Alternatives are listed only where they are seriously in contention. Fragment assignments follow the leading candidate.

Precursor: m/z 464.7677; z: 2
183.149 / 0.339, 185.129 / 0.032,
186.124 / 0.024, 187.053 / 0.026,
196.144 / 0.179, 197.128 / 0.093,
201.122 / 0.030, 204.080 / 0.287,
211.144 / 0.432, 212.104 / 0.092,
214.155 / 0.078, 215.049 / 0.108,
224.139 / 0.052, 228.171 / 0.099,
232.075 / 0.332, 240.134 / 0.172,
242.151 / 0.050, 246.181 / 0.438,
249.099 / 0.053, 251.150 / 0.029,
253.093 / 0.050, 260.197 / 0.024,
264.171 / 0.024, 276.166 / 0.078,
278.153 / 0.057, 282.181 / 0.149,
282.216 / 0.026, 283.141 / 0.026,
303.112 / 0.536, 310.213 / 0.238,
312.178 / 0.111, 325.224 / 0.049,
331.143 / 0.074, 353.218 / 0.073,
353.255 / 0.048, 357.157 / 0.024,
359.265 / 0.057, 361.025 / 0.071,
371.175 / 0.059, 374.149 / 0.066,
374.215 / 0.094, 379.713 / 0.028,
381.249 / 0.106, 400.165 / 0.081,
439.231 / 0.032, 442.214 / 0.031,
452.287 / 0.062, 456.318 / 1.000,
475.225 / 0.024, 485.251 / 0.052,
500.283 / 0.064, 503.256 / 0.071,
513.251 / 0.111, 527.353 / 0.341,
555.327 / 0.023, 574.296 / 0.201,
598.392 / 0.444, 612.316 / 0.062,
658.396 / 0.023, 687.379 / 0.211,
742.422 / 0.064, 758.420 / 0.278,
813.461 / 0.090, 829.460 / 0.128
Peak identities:
mz,ion
228.171,y2-18
240.134,internal AAP
246.181,y2
282.181,internal API
303.112,internal AC[Carbamidomethyl]A
310.213,internal PIV
331.143,b3
353.218,internal AAPI
359.265,y3
374.149,internal AC[Carbamidomethyl]AA
379.713,y7(2+)
381.249,internal APIV
400.165,internal C[Carbamidomethyl]AAP
456.318,y4
527.353,y5
598.392,y6
758.420,y7
829.460,y8
Peptide candidates:
1) VAC[Carbamidomethyl]AAPIVK - 99%
Mods: carbamidomethylation on C3
Elemental formula: C41H73N11O11S
Error: -0.4 ppm
Explained intensity: 51%
Bond coverage: 7 of 8
Protein: Cilia- and flagella-associated protein 206 (LMXM_36_6030, E9AU38)
Location: 1901-1909
Protein's organism: Leishmania mexicana
Measured neutral mass: 927.521 Da
Apparently also in the isolation window: QLLAEAQR (2+, m/z 464.76): b2 242.151, y3 374.215, y4 503.256, y5 574.296, y6 687.379

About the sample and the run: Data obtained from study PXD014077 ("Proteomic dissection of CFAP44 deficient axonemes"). The sample is from Leishmania mexicana MHOM/GT/2001/U1103. Experimental condition: strain: MHOM/GT/2001/U1103 Cas9 T7; material: flagellar skeletons (axonemes) of promastigotes; genotype: parental (Cas9 T7); extract: detergent- and salt-insoluble flagellar skeleton fraction. Enzyme used for proteolysis: trypsin. MS2 spectra: HCD, acquired on Q Exactive.